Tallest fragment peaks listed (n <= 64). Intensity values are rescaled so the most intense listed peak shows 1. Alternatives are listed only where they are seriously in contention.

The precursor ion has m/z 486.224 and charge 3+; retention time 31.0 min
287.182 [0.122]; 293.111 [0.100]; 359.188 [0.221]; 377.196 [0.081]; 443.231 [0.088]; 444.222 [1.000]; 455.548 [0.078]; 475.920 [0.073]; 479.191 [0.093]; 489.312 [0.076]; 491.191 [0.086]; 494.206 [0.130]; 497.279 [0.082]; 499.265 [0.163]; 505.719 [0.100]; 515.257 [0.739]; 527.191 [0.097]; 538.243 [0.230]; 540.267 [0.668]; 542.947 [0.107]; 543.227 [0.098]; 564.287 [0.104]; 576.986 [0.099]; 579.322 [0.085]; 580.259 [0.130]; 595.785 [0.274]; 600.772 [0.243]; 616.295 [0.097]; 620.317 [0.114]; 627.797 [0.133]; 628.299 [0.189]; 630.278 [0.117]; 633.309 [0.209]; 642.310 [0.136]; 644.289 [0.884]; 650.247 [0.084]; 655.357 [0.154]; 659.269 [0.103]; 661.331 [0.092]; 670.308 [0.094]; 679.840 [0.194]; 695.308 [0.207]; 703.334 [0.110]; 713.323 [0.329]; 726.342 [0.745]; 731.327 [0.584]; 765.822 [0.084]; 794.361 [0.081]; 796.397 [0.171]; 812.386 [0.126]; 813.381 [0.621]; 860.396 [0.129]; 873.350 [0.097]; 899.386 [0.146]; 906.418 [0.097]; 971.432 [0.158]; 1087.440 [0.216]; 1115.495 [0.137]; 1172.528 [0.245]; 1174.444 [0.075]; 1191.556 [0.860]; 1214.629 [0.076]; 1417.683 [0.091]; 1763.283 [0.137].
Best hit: SRAEAESWYQ(+0.98)TK
Assignment confidence: 98%
Modifications: deamidation on Q10 | Elemental formula: C63H93N17O23 | Monoisotopic mass: 1455.6630 Da | Matched intensity: 48% | Cleavages seen: 6 of 11 | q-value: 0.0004
Explained peaks:
m/z 287.182: a3
m/z 293.111: int. YQ(+0.98)
m/z 359.188: y3-H2O
m/z 377.196: y3
m/z 444.222: b4
m/z 479.191: int. WYQ(+0.98)
m/z 515.257: b5
m/z 540.267: y4
m/z 644.289: b6
m/z 703.334: a7
m/z 713.323: b7-H2O
m/z 726.342: y5
m/z 731.327: b7
m/z 813.381: y6
m/z 899.386: b8-H2O

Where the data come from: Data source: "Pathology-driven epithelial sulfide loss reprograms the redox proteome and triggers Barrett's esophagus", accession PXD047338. The sample under study is from Homo sapiens. Recorded for this sample: material: esophageal biopsy. The proteins were cleaved with trypsin. Acquisition was done on timsTOF Pro 2.